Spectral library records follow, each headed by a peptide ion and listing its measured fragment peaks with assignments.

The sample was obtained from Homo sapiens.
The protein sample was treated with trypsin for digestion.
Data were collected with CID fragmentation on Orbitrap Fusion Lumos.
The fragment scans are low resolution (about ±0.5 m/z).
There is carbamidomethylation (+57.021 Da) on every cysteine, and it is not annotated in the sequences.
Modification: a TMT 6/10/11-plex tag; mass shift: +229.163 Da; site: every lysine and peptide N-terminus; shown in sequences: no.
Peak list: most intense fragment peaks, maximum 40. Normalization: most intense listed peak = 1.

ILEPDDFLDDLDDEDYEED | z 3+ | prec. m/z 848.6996
- 456.39 (0.22) b2
- 530.46 (0.43)
- 585.32 (1.00) b3
- 586.54 (0.62)
- 587.43 (0.37)
- 652.00 (0.13)
- 670.11 (0.21) y5
- 701.75 (0.26) b10²⁺
- 702.37 (0.22)
- 703.20 (0.15)
- 758.55 (0.82) b11²⁺
- 767.00 (0.13)
- 798.79 (0.27)
- 800.06 (0.27)
- 804.90 (0.14)
- 824.47 (0.18)
- 831.04 (0.13)
- 896.28 (0.27)
- 912.38 (0.40) b6
- 913.99 (0.48)
- 938.19 (0.39) b14²⁺
- 1029.21 (0.62) y8
- 1030.39 (0.33) y8 isotope
- 1046.30 (0.15)
- 1059.50 (0.50) b7
- 1060.46 (0.29) b7 isotope
- 1077.00 (0.31) b16²⁺
- 1077.90 (0.17)
- 1132.99 (0.13)
- 1141.99 (0.60) b17²⁺
- 1172.53 (0.19) b8
- 1173.58 (0.16) b8 isotope
- 1206.16 (0.44) b18²⁺
- 1206.98 (0.16)
- 1281.55 (0.84)
- 1372.37 (0.17) y11
- 1373.45 (0.14) y11 isotope
- 1402.62 (0.16) b10
- 1403.62 (0.20)
- 1516.90 (0.13)
Assignment confidence: 99%

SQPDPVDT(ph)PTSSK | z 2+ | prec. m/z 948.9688
- 376.27 (0.07) y1
- 445.30 (0.16) b2
- 532.16 (0.08) y3-H2O
- 550.26 (0.08) y3
- 651.37 (0.05) y4
- 656.66 (0.06)
- 657.27 (1.00) b4
- 658.11 (0.05) b4 isotope
- 748.38 (0.61) y5
- 831.25 (0.18) y6-H3PO4
- 845.91 (0.06)
- 849.58 (0.05)
- 850.56 (0.06)
- 853.29 (0.08) b6
- 870.84 (0.11)
- 875.20 (0.07)
- 883.80 (0.05)
- 885.98 (0.07)
- 890.97 (0.32)
- 909.09 (0.27)
- 910.26 (0.08)
- 911.33 (0.07)
- 916.10 (0.29)
- 917.02 (0.07)
- 919.38 (0.07)
- 920.18 (0.06)
- 922.19 (0.07)
- 924.49 (0.20)
- 925.56 (0.07)
- 929.17 (0.10) y6
- 930.93 (0.24)
- 940.00 (0.18) precursor-H2O²⁺
- 968.43 (0.34) b7
- 1051.54 (0.61) b8-H3PO4
- 1142.76 (0.55) y9-H3PO4
- 1240.68 (0.54) y9
- 1354.70 (0.11) y11-H3PO4
- 1365.63 (0.15)
- 1434.52 (0.05)
- 1452.74 (0.07) y11
Assignment confidence: 99%